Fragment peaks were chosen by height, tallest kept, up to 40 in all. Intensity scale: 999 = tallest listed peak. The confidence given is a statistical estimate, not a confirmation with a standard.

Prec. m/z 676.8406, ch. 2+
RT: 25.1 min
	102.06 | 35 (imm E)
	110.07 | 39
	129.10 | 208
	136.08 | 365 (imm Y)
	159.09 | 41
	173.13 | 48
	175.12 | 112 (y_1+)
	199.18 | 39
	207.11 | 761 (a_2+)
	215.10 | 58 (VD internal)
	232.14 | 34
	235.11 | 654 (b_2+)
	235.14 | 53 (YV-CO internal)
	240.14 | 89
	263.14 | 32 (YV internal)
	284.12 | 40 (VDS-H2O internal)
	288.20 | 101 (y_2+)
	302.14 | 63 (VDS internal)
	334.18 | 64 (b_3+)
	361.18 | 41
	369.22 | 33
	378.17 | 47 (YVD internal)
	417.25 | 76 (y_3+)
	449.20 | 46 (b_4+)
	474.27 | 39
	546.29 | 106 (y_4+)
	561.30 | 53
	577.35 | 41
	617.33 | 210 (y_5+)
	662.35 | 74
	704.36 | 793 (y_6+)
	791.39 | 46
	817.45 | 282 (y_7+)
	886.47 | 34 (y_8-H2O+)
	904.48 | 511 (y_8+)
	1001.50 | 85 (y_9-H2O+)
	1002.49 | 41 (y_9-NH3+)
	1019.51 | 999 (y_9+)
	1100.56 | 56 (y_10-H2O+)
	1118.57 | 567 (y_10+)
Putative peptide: AYVDSLSAEEIR [very high]
Molecular formula: C58H93N15O22 | Share of listed intensity explained: 88% | Backbone bonds with an ion: 10 of 11 | Protein match: Glutamine--tRNA ligase (glnS, Q727A5) | Protein positions: 131-142 | Protein's organism: Nitratidesulfovibrio vulgaris | Residues whose order the peaks leave open: A1-Y2

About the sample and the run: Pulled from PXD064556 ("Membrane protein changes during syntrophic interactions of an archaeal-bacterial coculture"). Organisms in this study: Nitratidesulfovibrio vulgaris str. Hildenborough and Methanococcus maripaludis S2. Digestion: trypsin. The instrument in this experiment was Orbitrap Exploris 480; ions were fragmented by HCD.